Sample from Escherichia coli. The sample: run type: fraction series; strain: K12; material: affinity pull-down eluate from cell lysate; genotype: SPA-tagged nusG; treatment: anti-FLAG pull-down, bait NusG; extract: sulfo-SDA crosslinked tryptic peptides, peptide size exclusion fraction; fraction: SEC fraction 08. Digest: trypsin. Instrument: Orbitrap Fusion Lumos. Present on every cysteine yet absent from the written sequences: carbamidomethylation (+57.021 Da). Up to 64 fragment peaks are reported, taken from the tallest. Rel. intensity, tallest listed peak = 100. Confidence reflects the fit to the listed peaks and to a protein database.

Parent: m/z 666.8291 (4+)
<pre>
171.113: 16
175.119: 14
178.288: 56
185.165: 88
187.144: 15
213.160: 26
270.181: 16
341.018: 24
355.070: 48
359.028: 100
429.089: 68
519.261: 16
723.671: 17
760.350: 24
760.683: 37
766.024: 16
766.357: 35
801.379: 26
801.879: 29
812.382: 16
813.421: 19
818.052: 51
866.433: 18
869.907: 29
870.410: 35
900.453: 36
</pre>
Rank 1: VIGVQSENVHGMAASFHSGEITTHR (90%)
Theoretical neutral mass: 2663.2874 Da
Error: -0.1 ppm
Intensity explained: 50%
Backbone bonds with an ion: 9 of 24
Observed mass: 2663.287 Da
Residues whose order the peaks leave open: V1-I2, Q5-V9, G11-F16, G19-H24
Fragment ions: {"y1": 175.119, "y7": 813.421, "y8": 900.453, "y9 2+": 519.261, "y15 2+": 801.379, "y16 2+": 869.907, "y21 3+": 766.024, "y23 3+": 818.052, "b2": 213.160, "b3": 270.181, "a2": 185.165, "y21 3+ M+1": 766.357, "y15 2+ M+1": 801.879, "y16 2+ M+1": 870.410}